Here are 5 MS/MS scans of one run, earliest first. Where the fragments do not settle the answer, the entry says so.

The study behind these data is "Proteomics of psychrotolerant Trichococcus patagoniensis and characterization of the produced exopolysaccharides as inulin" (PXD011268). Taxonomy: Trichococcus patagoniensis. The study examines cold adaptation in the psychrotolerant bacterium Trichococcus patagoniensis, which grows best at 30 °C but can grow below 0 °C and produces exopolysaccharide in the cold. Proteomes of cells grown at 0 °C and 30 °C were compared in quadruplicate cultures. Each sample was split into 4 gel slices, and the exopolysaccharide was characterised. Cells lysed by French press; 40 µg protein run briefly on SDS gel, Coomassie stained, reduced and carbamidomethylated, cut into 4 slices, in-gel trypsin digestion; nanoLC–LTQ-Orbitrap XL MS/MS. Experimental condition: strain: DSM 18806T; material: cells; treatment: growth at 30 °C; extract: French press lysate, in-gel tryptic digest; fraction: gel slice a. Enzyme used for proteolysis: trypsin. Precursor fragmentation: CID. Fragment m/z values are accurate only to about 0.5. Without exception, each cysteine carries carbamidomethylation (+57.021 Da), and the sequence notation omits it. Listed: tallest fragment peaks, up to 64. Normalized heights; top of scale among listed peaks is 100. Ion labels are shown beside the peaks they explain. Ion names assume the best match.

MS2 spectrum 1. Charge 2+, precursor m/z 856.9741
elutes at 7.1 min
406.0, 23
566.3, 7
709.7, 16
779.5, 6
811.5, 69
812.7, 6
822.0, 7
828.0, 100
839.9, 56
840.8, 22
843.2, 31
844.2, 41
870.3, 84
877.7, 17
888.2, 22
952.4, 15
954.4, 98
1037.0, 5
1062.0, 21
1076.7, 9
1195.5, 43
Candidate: not identified

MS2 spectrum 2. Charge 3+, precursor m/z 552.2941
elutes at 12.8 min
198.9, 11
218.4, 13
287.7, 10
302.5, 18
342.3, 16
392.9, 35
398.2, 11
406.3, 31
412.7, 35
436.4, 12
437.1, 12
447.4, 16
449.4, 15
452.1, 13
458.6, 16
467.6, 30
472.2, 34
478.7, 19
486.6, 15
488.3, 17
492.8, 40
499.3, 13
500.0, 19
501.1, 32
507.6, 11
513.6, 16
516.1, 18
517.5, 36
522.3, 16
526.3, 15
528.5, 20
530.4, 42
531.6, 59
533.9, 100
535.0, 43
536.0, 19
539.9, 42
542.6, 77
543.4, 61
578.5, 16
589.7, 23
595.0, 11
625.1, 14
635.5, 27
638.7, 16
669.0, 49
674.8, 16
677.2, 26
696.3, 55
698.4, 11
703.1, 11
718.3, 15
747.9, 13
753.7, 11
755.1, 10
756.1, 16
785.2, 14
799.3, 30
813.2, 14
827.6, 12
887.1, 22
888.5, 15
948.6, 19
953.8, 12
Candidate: no confident match

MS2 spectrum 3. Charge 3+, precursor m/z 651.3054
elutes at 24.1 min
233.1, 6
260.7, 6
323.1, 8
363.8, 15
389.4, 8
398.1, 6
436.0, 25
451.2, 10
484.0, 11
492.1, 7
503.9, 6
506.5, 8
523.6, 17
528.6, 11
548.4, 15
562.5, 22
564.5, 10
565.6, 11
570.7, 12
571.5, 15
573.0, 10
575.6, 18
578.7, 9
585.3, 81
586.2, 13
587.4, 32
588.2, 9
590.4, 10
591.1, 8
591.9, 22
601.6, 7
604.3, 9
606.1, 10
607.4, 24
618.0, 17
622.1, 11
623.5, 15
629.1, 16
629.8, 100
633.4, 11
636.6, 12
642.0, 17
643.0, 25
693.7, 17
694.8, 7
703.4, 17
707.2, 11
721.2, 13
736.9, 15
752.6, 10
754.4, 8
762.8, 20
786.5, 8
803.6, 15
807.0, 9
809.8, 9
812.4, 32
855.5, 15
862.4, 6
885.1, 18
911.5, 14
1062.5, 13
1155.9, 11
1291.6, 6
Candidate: unassigned

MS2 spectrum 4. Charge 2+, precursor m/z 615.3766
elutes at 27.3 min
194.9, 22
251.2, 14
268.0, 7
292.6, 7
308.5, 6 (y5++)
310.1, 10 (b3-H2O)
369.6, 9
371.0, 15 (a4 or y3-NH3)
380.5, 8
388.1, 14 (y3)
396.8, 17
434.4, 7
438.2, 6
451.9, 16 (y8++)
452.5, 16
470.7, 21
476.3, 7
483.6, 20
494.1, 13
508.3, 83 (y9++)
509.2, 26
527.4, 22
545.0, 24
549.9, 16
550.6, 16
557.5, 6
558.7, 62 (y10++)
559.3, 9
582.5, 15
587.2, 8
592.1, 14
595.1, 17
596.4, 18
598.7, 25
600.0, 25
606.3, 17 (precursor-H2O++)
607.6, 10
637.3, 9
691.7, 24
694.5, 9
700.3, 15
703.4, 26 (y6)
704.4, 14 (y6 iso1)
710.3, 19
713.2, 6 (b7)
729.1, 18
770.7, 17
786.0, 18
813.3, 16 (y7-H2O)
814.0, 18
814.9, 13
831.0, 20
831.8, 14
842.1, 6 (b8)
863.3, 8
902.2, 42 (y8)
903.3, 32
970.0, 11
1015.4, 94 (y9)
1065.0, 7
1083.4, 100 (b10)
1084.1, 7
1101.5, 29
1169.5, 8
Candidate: ITIAQSVEKLK
Assignment confidence: 0.99

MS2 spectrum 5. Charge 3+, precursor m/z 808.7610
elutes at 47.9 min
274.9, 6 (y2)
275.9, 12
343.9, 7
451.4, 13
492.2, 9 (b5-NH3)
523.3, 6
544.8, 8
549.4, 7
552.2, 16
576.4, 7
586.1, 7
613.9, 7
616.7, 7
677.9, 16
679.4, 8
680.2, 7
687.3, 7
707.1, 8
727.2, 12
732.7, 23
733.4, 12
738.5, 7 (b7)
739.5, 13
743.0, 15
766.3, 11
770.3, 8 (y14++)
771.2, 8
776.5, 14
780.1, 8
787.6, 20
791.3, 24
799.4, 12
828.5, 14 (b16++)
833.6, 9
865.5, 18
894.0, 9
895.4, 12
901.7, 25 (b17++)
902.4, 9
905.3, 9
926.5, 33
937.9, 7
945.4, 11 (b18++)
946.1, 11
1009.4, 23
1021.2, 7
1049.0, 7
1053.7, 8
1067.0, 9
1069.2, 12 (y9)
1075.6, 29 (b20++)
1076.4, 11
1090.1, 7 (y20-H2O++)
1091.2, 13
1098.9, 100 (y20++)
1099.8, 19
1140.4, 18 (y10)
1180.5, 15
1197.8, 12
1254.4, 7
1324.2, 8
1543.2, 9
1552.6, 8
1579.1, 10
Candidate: NIPALKTFQDVGADNAFSFLQK
Assignment confidence: 0.98